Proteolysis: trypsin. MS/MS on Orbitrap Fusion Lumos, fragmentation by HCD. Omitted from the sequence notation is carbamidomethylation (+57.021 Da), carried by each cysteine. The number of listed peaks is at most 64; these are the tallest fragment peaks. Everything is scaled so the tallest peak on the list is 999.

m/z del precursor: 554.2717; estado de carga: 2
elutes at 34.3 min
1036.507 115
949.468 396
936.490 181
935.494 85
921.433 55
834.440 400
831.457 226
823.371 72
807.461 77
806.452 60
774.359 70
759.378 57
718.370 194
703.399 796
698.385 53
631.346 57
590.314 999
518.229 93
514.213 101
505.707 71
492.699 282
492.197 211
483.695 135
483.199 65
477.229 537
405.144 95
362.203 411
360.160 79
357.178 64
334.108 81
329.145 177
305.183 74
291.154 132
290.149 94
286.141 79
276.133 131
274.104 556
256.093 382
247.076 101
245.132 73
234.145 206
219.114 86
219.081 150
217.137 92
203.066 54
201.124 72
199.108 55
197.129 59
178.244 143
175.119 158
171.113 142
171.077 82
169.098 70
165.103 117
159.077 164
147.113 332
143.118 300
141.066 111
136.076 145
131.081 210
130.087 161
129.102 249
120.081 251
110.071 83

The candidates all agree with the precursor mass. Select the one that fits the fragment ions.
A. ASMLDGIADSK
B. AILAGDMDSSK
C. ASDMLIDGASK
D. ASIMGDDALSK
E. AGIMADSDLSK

C, namely ASDMLIDGASK.

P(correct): 99%
Assigned peaks:
ion	m/z
y1	147.113
y2	234.145
y3	305.183
y4	362.203
y5	477.229
y6	590.314
y7	703.399
y8	834.440
y9	949.468
y10	1036.507
b2	159.077
b3	274.104
b4	405.144
b5	518.229
y1-18	129.102
y1-17	130.087
b2-18	141.066
b3-18	256.093
a2	131.081
internal SD	203.066
internal ML-28	217.137
internal DM-28	219.081
internal ML	245.132
internal DM	247.076
internal IDG	286.141
internal SDM	334.108
internal IDGA	357.178
internal DML	360.160